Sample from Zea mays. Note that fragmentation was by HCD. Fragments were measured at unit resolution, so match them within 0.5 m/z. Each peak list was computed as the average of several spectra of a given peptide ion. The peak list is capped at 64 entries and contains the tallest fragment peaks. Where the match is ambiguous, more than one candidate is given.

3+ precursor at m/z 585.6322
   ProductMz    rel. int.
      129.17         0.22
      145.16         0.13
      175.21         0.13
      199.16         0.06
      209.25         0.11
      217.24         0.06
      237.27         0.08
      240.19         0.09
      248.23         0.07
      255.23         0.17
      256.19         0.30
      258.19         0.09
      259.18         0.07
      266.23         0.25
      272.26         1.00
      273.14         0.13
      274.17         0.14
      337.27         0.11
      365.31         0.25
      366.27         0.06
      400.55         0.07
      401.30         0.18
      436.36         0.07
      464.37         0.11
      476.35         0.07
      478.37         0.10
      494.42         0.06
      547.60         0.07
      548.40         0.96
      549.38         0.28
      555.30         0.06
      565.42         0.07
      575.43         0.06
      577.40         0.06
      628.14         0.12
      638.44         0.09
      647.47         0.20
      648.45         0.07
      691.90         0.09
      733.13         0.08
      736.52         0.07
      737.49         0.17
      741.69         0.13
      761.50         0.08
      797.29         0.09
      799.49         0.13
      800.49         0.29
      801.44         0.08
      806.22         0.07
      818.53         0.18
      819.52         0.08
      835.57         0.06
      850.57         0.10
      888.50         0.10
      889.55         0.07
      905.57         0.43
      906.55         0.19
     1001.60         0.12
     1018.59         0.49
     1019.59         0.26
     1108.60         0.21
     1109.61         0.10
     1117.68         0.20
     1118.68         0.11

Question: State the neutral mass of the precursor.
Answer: A neutral mass of 1753.875 Da follows from (m/z − 1.00728) × 3.

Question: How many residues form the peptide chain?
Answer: Length: 17 residues.

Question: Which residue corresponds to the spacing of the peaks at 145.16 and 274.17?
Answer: The difference is 129.01, which corresponds to glutamate (E), residue mass 129.04.

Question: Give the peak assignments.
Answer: 175.21 [y1], 272.26 [y2], 401.30 [y3], 548.40 [y4], 647.47 [y5], 761.50 [y6], 818.53 [y7], 905.57 [y8], 1018.59 [y9], 1117.68 [y10], 628.14 [y11(2+)], 691.90 [y13(2+)], 741.69 [y14(2+)], 806.22 [y15(2+)], 145.16 [b2], 274.17 [b3], 638.44 [b7], 737.49 [b8], 850.57 [b9], 1108.60 [b12], 255.23 [y2-NH3], 800.49 [y7-H2O], 888.50 [y8-NH3], 1001.60 [y9-NH3], 256.19 [b3-H2O], 549.38 [y4 M+1], 648.45 [y5 M+1], 819.52 [y7 M+1], 889.55 [y8-NH3 M+1], 906.55 [y8 M+1], 1019.59 [y9 M+1], 1109.61 [b12 M+1], 1118.68 [y10 M+1]

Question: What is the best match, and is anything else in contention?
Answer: GSEVGAHVLSGNVFEPR (99%)